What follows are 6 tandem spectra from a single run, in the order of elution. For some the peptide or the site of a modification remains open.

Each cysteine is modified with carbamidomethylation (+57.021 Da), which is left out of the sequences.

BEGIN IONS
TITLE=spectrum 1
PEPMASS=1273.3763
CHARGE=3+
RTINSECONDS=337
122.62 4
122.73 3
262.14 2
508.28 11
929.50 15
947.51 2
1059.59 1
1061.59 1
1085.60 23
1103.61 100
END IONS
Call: no confident match

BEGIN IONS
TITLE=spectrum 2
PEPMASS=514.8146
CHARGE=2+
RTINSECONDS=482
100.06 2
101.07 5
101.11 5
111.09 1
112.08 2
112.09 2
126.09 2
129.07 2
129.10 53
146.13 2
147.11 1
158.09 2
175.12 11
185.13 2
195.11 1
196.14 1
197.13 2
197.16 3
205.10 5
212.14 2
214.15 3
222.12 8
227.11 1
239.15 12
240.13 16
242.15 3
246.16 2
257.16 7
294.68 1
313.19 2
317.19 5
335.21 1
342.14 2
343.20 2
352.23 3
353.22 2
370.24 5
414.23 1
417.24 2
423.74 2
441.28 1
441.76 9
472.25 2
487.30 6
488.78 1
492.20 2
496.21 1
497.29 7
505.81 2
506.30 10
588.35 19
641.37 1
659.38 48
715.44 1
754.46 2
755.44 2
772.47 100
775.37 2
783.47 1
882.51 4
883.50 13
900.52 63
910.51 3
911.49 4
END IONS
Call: QKIRDQLK
Probability correct: 0.35
What each peak is: 772.47 -> y6, 129.10 -> y1-H2O, 659.38 -> y5, 240.13 -> b2-NH3, 239.15 -> b2-H2O, 506.30 -> p-NH3²⁺, 441.76 -> b7²⁺, 257.16 -> b2, 101.07 -> a1, 101.11 -> immonium K, 370.24 -> b3, 882.51 -> b7, 242.15 -> internal QL, 214.15 -> internal QL-CO, 352.23 -> b3-H2O, 353.22 -> b3-NH3, 505.81 -> p-H2O²⁺, 754.46 -> y6-H2O, 755.44 -> y6-NH3, 112.09 -> immonium R-NH3, 147.11 -> y1, 641.37 -> b5

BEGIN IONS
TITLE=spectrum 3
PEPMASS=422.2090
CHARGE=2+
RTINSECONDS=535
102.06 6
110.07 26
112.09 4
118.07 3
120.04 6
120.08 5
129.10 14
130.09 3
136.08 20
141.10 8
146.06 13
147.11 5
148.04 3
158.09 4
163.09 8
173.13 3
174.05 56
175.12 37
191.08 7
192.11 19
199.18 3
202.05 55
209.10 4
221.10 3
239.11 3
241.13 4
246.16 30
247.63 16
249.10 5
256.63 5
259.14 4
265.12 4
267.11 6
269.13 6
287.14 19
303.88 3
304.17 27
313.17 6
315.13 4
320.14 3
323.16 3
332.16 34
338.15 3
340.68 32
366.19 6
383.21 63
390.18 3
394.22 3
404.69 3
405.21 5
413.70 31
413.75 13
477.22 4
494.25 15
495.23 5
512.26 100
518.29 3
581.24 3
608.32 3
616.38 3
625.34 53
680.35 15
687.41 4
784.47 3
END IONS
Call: no confident match

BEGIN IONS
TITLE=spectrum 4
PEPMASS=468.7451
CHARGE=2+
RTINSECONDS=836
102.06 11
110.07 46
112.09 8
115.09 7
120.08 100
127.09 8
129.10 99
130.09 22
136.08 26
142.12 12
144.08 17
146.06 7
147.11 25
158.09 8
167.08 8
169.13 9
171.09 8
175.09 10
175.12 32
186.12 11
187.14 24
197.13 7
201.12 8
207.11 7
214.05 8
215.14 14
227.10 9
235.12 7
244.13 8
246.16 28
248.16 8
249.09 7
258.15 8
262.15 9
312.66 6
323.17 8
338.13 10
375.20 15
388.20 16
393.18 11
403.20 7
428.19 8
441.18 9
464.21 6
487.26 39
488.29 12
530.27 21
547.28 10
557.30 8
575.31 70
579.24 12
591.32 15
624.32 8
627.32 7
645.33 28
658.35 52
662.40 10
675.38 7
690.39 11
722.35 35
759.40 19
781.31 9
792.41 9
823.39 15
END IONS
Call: no reliable match

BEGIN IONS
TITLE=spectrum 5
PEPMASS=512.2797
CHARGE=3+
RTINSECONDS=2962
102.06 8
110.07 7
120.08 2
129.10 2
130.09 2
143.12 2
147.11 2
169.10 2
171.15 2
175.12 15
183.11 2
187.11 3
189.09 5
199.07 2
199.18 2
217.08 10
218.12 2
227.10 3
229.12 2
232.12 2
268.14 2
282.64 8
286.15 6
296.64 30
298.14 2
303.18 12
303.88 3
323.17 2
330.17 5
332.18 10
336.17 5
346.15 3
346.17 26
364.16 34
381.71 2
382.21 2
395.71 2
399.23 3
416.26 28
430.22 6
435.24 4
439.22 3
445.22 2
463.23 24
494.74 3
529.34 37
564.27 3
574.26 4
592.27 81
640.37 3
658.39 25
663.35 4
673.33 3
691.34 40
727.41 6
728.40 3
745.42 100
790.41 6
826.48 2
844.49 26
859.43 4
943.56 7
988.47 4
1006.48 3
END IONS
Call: unidentified

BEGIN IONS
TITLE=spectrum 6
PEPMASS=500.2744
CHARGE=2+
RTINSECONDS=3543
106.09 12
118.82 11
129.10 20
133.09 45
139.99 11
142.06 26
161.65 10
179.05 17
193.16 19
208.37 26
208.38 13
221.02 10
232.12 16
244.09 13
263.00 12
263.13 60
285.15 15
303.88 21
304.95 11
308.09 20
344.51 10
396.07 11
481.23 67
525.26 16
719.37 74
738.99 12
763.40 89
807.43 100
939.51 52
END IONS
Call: no peptide assigned

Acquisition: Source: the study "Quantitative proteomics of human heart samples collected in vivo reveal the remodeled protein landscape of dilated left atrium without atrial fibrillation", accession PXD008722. Source organism: Homo sapiens. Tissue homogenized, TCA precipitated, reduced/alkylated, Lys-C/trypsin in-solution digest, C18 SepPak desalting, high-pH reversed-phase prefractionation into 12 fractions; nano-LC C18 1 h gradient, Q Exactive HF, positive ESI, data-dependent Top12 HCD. Sample details: material: right atrium biopsy; clinical group: mitral valve regurgitation; fraction: 10. Enzymatic digestion was performed using trypsin. Fragmentation | HCD.